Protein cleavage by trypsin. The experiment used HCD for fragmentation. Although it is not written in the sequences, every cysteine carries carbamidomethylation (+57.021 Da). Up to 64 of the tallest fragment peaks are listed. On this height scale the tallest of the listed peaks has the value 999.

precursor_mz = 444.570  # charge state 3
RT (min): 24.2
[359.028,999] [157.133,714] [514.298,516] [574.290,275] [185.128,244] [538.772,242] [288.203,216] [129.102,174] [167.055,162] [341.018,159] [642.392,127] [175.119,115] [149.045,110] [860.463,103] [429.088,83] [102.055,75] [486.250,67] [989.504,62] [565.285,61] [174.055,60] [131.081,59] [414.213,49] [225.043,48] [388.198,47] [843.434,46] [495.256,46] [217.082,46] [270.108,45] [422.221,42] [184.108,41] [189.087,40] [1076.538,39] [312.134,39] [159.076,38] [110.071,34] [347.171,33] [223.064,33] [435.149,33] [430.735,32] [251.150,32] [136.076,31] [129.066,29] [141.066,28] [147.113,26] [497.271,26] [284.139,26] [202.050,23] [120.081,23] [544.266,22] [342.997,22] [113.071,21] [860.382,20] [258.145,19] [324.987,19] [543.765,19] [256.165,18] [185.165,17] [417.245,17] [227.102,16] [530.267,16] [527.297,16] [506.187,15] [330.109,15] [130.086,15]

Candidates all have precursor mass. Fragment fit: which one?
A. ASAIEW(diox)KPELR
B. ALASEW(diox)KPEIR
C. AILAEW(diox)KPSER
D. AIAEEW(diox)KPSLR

ALASEW(diox)KPEIR, choice B.

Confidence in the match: 0.90
Ions assigned:
y1: 175.119
y2: 288.203
y3: 417.245
y4: 514.298
y5: 642.392
y6: 860.463
y6(2+): 430.735
y7: 989.504
y7(2+): 495.256
y8: 1076.538
y8(2+): 538.772
y9(2+): 574.290
b2: 185.128
b3: 256.165
y4-NH3: 497.271
y6-NH3: 843.434
y6-NH3(2+): 422.221
y7-H2O(2+): 486.250
y9-H2O(2+): 565.285
a2: 157.133
AS-CO internal: 131.081
AS-H2O internal: 141.066
AS internal: 159.076
SE-CO internal: 189.087
SE internal: 217.082
PE internal: 227.102
W(diox)K internal: 347.171
SEW(diox) internal: 435.149
ASEW(diox) internal: 506.187
imm. E: 102.055